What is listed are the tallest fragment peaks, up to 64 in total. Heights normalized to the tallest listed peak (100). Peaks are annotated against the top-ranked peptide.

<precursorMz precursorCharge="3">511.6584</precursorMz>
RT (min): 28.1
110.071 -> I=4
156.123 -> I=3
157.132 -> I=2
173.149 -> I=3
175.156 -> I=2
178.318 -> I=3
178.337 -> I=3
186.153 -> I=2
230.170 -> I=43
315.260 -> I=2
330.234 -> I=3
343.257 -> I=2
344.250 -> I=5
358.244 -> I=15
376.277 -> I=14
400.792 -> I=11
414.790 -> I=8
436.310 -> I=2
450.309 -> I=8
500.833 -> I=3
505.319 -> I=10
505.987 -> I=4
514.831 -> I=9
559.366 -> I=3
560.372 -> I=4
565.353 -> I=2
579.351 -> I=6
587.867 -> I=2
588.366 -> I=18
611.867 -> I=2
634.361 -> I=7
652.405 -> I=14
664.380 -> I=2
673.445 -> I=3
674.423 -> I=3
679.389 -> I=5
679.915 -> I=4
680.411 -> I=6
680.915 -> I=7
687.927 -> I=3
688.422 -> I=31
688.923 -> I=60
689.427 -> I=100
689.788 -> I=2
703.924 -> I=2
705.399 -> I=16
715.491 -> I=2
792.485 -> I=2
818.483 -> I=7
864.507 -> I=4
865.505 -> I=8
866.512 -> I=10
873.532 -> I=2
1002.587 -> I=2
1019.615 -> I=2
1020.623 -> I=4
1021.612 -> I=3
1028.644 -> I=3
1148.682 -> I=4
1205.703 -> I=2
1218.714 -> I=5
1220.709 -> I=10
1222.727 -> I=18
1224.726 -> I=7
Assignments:
m/z 230.170: intact tag
m/z 330.234: a1
m/z 358.244: b2^2
m/z 376.277: y1
m/z 414.790: b3^2
m/z 450.309: b4^2
m/z 505.319: y2
m/z 505.987: p-NH3^3
m/z 514.831: b5^2
m/z 579.351: b6^2
m/z 634.361: y3
m/z 705.399: y4
m/z 715.491: b2
m/z 818.483: y5
m/z 1028.644: b5
Likeliest peptide: [TMT6plex]-QK[TMT6plex]IAEEK[TMT6plex]
Reliability: 99%
Modifications: a TMT 6/10/11-plex tag on the N-terminus, a TMT 6/10/11-plex tag on K2 and a TMT 6/10/11-plex tag on K7 | Monoisotopic mass: 1531.9542 Da | Error: -0.6 ppm | Intensity explained: 28% | Species: Homo sapiens | Residues whose order the peaks leave open: Q1-K2

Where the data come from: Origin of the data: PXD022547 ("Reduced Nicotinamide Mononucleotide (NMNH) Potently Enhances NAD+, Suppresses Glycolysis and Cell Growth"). Species: Homo sapiens. Recorded for this sample: material: cultured cells. The enzyme used for digestion was trypsin. Setup: Orbitrap Fusion Lumos, HCD.